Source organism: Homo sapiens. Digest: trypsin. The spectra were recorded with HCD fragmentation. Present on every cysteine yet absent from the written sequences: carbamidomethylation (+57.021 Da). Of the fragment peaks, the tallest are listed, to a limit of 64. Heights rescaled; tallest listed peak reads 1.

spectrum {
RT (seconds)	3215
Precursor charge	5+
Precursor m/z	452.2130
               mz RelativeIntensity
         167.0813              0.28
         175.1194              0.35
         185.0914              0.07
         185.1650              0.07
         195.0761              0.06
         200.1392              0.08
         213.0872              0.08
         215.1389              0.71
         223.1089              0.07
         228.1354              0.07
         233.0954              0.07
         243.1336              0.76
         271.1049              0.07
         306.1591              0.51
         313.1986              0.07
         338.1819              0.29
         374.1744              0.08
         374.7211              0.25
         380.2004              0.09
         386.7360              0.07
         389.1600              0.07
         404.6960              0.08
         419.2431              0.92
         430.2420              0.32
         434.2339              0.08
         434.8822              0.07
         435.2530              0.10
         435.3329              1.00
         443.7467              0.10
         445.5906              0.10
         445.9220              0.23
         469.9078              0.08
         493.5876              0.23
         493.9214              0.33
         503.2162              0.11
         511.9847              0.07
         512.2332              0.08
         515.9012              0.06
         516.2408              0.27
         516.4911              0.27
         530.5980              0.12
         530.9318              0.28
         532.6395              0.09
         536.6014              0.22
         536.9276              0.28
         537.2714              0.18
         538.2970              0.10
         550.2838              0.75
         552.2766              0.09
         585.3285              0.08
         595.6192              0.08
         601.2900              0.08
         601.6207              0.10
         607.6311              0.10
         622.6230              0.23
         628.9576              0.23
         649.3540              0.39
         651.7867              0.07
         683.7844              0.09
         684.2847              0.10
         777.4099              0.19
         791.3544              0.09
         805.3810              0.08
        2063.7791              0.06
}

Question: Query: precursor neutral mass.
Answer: The m/z less the proton mass (1.00728), all multiplied by 5, is 2256.029 Da.

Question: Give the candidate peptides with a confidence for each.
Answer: {"LEMEM(+15.99)EAARHEHQVMLMR": "98%"}

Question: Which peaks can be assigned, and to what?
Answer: y(1) 175.1194, QV-CO internal 200.1392, a(2) 215.1389, QV internal 228.1354, b(2) 243.1336, y(2) 306.1591, b(3) 374.1744, y(3) 419.2431, y(11)(3+) 469.9078, y(12)(3+) 493.5876, y(12)(3+) iso1 493.9214, b(4) 503.2162, y(13)(3+) 536.6014, y(4) 550.2838, y(5) 649.3540, y(6) 777.4099

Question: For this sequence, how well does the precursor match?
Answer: Taking 452.2127 as the calculated m/z, the error equals +0.6 ppm.

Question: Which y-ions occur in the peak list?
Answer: y1, y2, y3, y4, y5, y6, y11, y12 and y13.

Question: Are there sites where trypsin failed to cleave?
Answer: Cleavage was missed after R9, for a total of 1.

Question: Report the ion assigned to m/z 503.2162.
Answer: Peak m/z 503.2162 -> b(4): the first 4 residues (LEME), charge 1+.